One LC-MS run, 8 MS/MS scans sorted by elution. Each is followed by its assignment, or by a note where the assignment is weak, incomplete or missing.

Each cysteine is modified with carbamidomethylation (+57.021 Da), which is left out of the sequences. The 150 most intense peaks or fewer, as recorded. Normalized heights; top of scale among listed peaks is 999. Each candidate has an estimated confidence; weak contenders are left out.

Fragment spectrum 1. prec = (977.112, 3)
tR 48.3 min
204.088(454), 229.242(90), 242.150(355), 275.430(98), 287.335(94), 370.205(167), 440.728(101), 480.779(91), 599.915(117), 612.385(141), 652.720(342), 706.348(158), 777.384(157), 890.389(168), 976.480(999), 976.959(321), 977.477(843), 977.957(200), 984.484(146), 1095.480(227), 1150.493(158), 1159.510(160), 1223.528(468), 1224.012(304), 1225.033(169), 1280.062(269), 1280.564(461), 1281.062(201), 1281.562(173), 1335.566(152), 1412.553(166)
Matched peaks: 706.348 (y7); 777.384 (y8 +A); 1095.480 (y20++); 1159.510 (y21++ +Q); 1224.012 (y22++ +E); 1280.564 (y23++ +I); 242.150 (b3 +GAL); 370.205 (b4 +Q); 1150.493 (y21-H2O++); 1335.566 (y24-H2O++); 1281.062 (y23++ 13C); 1281.562 (y23++ 13C2)
Possible sequences:
  GALQIEQSEESDQ(deam)GKYECVATNSAGTR: 60%
  GALQIEQ(deam)SEESDQGKYECVATNSAGTR: 10%
  GALQIEQSEESDQGKYECVATNSAGTR as its M+1 isotope: 10%
  anything else: 20%

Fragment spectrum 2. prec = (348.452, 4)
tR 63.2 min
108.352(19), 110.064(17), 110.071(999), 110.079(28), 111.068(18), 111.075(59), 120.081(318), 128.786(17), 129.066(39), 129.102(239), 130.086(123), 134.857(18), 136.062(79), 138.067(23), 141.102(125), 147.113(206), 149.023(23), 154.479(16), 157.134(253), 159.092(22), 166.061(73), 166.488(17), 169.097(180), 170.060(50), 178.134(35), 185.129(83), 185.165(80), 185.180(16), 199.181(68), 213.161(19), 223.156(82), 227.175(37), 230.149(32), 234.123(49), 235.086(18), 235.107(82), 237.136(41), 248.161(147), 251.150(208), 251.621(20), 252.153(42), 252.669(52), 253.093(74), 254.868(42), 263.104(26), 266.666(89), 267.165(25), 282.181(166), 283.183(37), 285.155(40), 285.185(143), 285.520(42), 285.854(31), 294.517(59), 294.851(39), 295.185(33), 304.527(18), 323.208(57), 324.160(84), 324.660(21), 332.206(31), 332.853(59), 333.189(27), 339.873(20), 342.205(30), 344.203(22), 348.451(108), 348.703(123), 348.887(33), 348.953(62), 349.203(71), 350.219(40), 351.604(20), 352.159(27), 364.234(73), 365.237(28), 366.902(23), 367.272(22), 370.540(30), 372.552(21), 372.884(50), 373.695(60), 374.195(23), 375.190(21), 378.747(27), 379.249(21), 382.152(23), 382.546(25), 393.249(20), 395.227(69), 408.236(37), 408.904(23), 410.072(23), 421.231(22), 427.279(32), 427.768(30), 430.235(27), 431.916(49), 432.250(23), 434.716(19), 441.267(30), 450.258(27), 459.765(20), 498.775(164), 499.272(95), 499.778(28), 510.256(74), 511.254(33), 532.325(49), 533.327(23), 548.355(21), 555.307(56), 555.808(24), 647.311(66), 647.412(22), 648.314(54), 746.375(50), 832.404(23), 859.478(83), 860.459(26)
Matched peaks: 147.113 (y1 +K); 248.161 (y2 +T); 395.227 (y3 +F); 510.256 (y4 +D); 647.311 (y5 +H); 324.160 (y5++); 746.375 (y6 +V); 373.695 (y6++); 430.235 (y7++ +L); 555.307 (y9++ +LH); 370.540 (y9+++); 408.236 (y10+++ +L); 431.916 (y11+++ +A); 169.097 (b2 +PA); 282.181 (b3 +L); 532.325 (b5 +LH); 266.666 (b5++); 323.208 (b6++ +L); 441.267 (b8++ +VH); 294.517 (b8+++); 129.102 (y1-H2O); 130.086 (y1-NH3); 230.149 (y2-H2O); 421.231 (y7-H2O++); 141.102 (a2); 348.451 (parent++++); 157.134 (int AL-CO); 185.129 (int AL); 185.165 (int LV-CO); 199.181 (int LL-CO); 213.161 (int LV); 223.156 (int LH-CO); 227.175 (int LL); 235.107 (int DF-CO); 237.136 (int VH); 251.150 (int LH); 253.093 (int HD); 263.104 (int DF); 350.219 (int HLV); 352.159 (int VHD); 364.234 (int LLH); 110.071 (imm H); 120.081 (imm F); 111.075 (imm H 13C); 252.153 (int LH 13C); 267.165 (b5++ 13C); 283.183 (b3 13C); 294.851 (b8+++ 13C); 295.185 (b8+++ 13C2); 324.660 (y5++ 13C); 348.703 (parent++++ 13C); 348.953 (parent++++ 13C2); 349.203 (parent++++ 13C3); 365.237 (int LLH 13C); 374.195 (y6++ 13C); 432.250 (y11+++ 13C); 533.327 (b5 13C); 555.808 (y9++ 13C); 648.314 (y5 13C)
Possible sequences:
  PALLHLVHDFTK: 99%

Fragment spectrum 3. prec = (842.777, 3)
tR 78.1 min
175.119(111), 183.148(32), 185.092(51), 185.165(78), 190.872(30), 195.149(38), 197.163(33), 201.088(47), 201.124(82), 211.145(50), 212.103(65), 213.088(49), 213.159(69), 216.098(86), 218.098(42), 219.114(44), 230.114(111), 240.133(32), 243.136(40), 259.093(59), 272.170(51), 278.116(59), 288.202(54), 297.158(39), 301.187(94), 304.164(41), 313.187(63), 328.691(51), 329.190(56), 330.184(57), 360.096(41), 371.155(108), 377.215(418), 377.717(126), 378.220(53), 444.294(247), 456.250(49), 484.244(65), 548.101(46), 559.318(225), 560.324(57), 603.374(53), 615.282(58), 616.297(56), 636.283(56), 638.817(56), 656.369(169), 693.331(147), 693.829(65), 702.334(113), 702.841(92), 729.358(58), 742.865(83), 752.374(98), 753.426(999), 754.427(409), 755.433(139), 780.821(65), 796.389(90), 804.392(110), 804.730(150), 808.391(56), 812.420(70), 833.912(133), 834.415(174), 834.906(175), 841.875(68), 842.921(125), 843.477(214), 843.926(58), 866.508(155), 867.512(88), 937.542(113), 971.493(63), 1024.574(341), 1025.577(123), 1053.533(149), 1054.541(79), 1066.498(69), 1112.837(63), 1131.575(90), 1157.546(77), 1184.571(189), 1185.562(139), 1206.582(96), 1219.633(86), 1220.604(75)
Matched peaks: 175.119 (y1 +R); 444.294 (y4 +GLV); 559.318 (y5 +N(deam)); 656.369 (y6 +P); 328.691 (y6++); 753.426 (y7 +P); 377.215 (y7++); 866.508 (y8 +L); 937.542 (y9 +A); 1024.574 (y10 +S); 1131.575 (b10); 702.334 (b13++ +GSQ); 330.184 (b3-H2O); 693.331 (b13-H2O++); 742.865 (b14-H2O++); 183.148 (int LP-CO); 185.092 (int PN(deam)-CO); 185.165 (int LV-CO); 201.124 (int SL); 211.145 (int LP); 213.088 (int PN(deam)); 213.159 (int LV); 216.098 (int SQ); 377.717 (y7++ 13C); 378.220 (y7++ 13C2); 560.324 (y5 13C); 693.829 (b13-H2O++ 13C); 702.841 (b13++ 13C); 754.427 (y7 13C); 755.433 (y7 13C2); 867.512 (y8 13C); 1025.577 (y10 13C)
Possible sequences:
  FSLYQHQGGLGSQVSALPPN(deam)GLVR: 90%

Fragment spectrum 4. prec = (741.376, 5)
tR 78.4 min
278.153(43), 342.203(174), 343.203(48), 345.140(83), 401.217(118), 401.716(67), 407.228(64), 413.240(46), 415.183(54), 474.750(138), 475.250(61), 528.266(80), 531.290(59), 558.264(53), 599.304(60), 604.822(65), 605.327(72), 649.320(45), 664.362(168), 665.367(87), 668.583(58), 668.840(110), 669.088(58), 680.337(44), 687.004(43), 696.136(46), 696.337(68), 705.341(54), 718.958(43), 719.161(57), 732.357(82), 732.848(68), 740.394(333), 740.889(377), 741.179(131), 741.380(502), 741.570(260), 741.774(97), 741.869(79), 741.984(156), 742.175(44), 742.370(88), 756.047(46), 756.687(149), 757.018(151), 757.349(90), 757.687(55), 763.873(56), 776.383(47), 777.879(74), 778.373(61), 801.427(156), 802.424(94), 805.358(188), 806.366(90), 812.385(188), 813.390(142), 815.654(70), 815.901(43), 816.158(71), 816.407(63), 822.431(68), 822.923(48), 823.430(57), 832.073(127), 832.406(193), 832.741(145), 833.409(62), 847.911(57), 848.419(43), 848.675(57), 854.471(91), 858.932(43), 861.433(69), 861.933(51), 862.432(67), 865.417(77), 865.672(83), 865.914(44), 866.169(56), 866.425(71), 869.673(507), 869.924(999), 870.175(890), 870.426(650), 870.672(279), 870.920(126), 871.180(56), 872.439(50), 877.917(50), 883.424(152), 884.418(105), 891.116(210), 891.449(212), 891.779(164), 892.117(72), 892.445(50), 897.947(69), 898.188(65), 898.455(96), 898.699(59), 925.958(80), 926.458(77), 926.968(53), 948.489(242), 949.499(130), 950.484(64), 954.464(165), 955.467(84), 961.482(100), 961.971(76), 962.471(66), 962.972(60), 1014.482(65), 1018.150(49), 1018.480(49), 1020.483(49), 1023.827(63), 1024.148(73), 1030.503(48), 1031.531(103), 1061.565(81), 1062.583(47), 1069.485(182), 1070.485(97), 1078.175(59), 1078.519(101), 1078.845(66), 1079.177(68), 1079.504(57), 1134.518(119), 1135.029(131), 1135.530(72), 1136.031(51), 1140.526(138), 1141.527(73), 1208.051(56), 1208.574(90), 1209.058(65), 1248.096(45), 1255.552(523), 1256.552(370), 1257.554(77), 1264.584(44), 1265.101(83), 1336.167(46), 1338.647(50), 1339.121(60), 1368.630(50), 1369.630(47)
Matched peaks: 407.228 (y3 +YPK); 664.362 (y6 +GSI); 801.427 (y7 +H); 401.217 (y7++); 948.489 (y8 +F); 474.750 (y8++); 1061.565 (y9 +I); 531.290 (y9++); 604.822 (y10++ +F); 776.383 (y13++ +NND); 861.433 (y15++ +GL); 925.958 (y16++ +E); 961.482 (y17++ +A); 687.004 (y18+++ +H); 1336.167 (y24++); 891.116 (y24+++); 1031.531 (b9); 822.431 (b15++); 832.073 (b23+++); 741.179 (parent^5); 401.716 (y7++ 13C); 475.250 (y8++ 13C); 605.327 (y10++ 13C); 665.367 (y6 13C); 741.380 (parent^5 13C); 802.424 (y7 13C); 832.406 (b23+++ 13C); 832.741 (b23+++ 13C2); 861.933 (y15++ 13C); 862.432 (y15++ 13C2); 891.449 (y24+++ 13C); 891.779 (y24+++ 13C2); 892.117 (y24+++ 13C3); 926.458 (y16++ 13C); 926.968 (y16++ 13C2); 949.499 (y8 13C)
Possible sequences:
  LISEQVSHHPPISAFHAEGLNNDFIFHGSIYPK as its M+1 isotope: 75%
  LISEQ(deam)VSHHPPISAFHAEGLNNDFIFHGSIYPK: 10%
  anything else: 15%
Deamidation and a 13C precursor both add about 1 Da.

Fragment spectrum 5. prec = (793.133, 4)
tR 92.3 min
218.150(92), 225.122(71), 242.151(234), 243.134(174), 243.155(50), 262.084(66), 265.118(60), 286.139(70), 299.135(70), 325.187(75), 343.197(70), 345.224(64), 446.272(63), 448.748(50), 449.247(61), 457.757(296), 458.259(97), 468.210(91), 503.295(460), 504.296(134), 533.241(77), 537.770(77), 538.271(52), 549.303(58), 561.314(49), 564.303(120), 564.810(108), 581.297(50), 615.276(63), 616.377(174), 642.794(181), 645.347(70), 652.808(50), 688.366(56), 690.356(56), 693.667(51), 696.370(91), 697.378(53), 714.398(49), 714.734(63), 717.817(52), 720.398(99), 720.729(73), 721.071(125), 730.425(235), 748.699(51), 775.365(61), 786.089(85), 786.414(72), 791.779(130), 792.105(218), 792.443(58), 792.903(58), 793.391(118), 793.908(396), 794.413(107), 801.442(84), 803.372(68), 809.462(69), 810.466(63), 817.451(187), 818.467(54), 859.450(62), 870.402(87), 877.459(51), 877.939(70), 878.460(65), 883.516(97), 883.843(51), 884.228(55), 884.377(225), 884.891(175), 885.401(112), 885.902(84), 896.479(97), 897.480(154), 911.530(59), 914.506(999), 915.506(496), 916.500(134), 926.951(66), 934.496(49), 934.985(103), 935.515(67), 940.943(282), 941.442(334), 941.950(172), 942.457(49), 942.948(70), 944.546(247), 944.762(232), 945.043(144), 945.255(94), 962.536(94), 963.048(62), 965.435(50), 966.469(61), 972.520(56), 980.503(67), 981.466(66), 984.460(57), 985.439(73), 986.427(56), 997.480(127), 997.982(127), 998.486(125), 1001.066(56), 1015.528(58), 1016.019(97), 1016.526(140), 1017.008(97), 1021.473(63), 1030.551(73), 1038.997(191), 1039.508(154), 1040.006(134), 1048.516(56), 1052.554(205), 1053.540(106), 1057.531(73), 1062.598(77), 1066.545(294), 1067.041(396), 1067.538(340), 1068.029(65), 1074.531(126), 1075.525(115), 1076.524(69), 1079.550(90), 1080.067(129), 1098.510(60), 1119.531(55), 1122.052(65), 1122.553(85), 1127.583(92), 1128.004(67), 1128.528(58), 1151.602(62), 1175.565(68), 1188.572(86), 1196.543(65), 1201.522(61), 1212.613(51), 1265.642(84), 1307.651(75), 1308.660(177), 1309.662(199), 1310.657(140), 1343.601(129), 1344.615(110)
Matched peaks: 345.224 (y3 +GLR); 446.272 (y4 +T); 503.295 (y5 +G); 616.377 (y6 +L); 730.425 (y7 +N); 817.451 (y8 +S); 914.506 (y9 +P); 457.757 (y9++); 1074.531 (y10 +C); 537.770 (y10++); 717.817 (b11++); 940.943 (b15++); 997.480 (b16++ +L); 897.480 (y9-NH3); 448.748 (y9-H2O++); 449.247 (y9-NH3++); 859.450 (y16-NH3++); 1038.997 (b17-H2O++); 299.135 (int PSN); 458.259 (y9++ 13C); 504.296 (y5 13C); 538.271 (y10++ 13C); 915.506 (y9 13C); 941.442 (b15++ 13C); 941.950 (b15++ 13C2); 942.457 (b15++ 13C3); 997.982 (b16++ 13C); 998.486 (b16++ 13C2); 1075.525 (y10 13C); 1076.524 (y10 13C2)
Possible sequences:
  SKNYEFMWNPHLGYILTCPSNLGTGLR as its M+1 isotope: 45%
  SKNYEFMWN(deam)PHLGYILTCPSNLGTGLR: 15%
  SKN(deam)YEFMWNPHLGYILTCPSNLGTGLR: 15%
  anything else: 25%

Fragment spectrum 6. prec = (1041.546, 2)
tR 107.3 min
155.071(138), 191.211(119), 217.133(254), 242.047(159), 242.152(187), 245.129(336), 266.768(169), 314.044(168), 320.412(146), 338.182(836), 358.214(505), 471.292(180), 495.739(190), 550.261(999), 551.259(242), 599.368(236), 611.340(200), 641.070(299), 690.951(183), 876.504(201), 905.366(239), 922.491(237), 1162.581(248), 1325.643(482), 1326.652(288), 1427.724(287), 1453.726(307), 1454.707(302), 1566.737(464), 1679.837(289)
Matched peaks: 338.182 (y2 +YR); 550.261 (y4 +PN(deam)); 1162.581 (y9); 1325.643 (y10 +Y); 1679.837 (y13 +LLQ); 358.214 (int PFL); 1326.652 (y10 13C)
Possible sequences:
  ASPFLLQYIQEEIPN(deam)YR: 75%
  anything else: 25%

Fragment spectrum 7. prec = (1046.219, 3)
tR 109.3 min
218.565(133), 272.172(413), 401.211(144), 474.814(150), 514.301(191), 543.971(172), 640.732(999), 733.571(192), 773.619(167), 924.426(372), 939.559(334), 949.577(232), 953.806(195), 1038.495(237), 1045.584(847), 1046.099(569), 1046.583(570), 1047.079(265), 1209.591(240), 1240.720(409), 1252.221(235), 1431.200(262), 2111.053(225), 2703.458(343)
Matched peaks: 272.172 (y2 +PR); 401.211 (y3 +E); 514.301 (y4 +L); 939.559 (y8); 1240.720 (y11 +TSL)
Possible sequences:
  EGASVLIHGTEGTDSTLQVTSLAQIILEPR as its M+1 isotope: 45%
  EGASVLIHGTEGTDSTLQ(deam)VTSLAQIILEPR: 15%
  anything else: 40%
Deamidation and a 13C precursor both add about 1 Da.

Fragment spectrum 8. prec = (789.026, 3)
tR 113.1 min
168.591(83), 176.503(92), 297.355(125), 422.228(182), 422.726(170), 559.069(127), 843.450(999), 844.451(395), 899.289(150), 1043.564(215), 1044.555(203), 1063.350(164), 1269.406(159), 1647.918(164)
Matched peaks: none
Possible sequences: unidentified

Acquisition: Sample origin: Mus musculus. Whole mouse brain lysed in SDC, reduced/alkylated, trypsin digested, HLB-SPE cleanup; Easy-nLC 1000 with 7 cm C18-AQ column, 12 or 120 min gradients, Q Exactive positive mode, top-15 DDA HCD. Sample details: material: brain tryptic digest; dose: 100 ng peptide injected. The digest was prepared with trypsin. Instrument and fragmentation method: Q Exactive, HCD.